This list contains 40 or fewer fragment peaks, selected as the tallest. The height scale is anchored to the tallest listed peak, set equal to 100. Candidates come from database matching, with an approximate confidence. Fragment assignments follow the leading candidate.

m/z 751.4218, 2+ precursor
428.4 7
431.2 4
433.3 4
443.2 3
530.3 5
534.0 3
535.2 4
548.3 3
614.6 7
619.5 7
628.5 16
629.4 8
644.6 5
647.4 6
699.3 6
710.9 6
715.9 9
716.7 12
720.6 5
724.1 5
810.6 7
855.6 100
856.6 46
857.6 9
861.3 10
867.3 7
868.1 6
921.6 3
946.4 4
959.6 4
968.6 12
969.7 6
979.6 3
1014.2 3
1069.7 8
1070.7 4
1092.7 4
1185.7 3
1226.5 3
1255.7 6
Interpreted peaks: 431.2: y4, 530.3: y5 +V, 855.6: y8 +PVE, 428.4: y8^2, 968.6: y9 +L, 1069.7: y10 +T, 1255.7: y12 +AD, 628.5: y12^2, 433.3: b4, 647.4: b6 +TL, 856.6: y8 isotope, 969.7: y9 isotope, 1070.7: y10 isotope
Match: FVADTLPVEVAGKR (fairly high, 90%)
Calculated monoisotopic mass: 1500.8300 Da
Bonds covered: 6 of 13
Measured neutral mass: 1500.829 Da
Stretches of unproven order: F1-V2, A3-D4, P7-E9, A11-R14

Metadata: Proteins were cut into peptides with trypsin. Mass spectrometer used: LTQ Orbitrap Velos. Fragment m/z values are accurate only to about 0.5.